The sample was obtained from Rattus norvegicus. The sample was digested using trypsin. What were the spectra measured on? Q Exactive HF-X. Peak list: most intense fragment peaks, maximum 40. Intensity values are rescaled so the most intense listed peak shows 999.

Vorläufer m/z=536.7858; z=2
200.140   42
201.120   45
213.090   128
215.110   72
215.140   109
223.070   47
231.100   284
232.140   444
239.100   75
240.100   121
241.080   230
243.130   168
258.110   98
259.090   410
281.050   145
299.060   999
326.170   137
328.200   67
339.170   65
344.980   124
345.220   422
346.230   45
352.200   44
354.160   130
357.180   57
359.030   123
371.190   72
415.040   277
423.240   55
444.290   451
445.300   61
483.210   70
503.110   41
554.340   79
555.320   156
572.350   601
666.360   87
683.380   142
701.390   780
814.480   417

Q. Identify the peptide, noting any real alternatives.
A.
* EEIEQVIGR	firm, 99%

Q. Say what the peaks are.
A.
701.390 → y6
572.350 → y5
444.290 → y4
232.140 → y2
345.220 → y3
814.480 → y7
259.090 → b2
231.100 → a2
241.080 → b2-H2O
555.320 → y5-NH3
683.380 → y6-H2O
354.160 → b3-H2O
371.190 → internal-IEQ
215.110 → y2-NH3
483.210 → b4-H2O
328.200 → y3-NH3

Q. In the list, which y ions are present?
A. y2, y3, y4, y5, y6 and y7.

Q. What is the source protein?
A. Cytochrome P450 2A1 (Cyp2a1, P11711), residues 327 to 335; number of other genes with the same peptide: 1.

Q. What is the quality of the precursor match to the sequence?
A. Using the theoretical m/z of 536.7853, one obtains an error of +0.9 ppm.

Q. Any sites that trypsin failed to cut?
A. Count: 0.